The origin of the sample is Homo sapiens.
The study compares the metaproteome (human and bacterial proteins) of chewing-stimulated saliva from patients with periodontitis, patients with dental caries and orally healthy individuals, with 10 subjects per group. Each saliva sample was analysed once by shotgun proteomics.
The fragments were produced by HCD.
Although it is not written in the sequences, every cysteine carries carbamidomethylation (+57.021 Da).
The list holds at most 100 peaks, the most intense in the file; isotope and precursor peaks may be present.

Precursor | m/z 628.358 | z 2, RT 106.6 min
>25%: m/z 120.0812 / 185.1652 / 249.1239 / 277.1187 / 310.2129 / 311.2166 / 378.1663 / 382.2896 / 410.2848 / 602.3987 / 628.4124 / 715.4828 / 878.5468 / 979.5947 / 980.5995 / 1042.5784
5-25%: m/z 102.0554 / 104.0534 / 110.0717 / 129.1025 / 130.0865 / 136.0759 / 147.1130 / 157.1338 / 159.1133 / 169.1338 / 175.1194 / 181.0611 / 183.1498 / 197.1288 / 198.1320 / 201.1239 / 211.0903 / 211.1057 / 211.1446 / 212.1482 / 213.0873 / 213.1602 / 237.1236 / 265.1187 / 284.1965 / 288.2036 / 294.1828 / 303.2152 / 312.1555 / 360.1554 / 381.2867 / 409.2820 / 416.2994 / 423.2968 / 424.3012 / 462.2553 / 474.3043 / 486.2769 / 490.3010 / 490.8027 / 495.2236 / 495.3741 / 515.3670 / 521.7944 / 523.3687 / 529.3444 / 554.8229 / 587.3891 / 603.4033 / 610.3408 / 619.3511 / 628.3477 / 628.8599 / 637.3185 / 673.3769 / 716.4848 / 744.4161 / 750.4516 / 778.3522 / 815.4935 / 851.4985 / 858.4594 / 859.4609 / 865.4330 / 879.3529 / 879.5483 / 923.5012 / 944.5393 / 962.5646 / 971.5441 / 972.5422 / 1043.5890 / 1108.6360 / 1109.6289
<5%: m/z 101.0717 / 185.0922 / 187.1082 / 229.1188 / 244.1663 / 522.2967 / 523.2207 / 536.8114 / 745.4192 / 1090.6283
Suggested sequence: FETYLSVLRK (99%)
Modified residues: none
Calculated mass: 1254.6972 Da
Source protein: Keratin, type II cytoskeletal 4 (KRT4, P19013)
Location: 188-197
Neutral mass: 1254.701 Da
Residues whose order the peaks leave open: none
Assignments: immonium E (102.0554) | immonium F (120.0812) | y1-H2O (129.1025) | y1-NH3 (130.0865) | immonium Y (136.0759) | y1 (147.1130) | internal SV-CO (159.1133) | internal VL-CO (185.1652) | internal SV (187.1082) | internal LS (201.1239) | internal VL (213.1602) | internal TY-CO (237.1236) | a2 (249.1239) | internal TY (265.1187) | b2 (277.1187) | y2 (303.2152) | b3-H2O (360.1554) | b3 (378.1663) | y3 (416.2994) | y8²⁺ (490.3010) | y8²⁺ 13C (490.8027) | y4 (515.3670) | b4-H2O (523.2207) | y9²⁺ (554.8229) | y5 (602.3987) | y5 13C (603.4033) | parent-H2O²⁺ (619.3511) | y6 (715.4828) | y6 13C (716.4848) | y7 (878.5468) | y7 13C (879.5483) | y8-NH3 (962.5646) | y8 (979.5947) | y8 13C (980.5995) | y9-H2O (1090.6283) | y9 (1108.6360)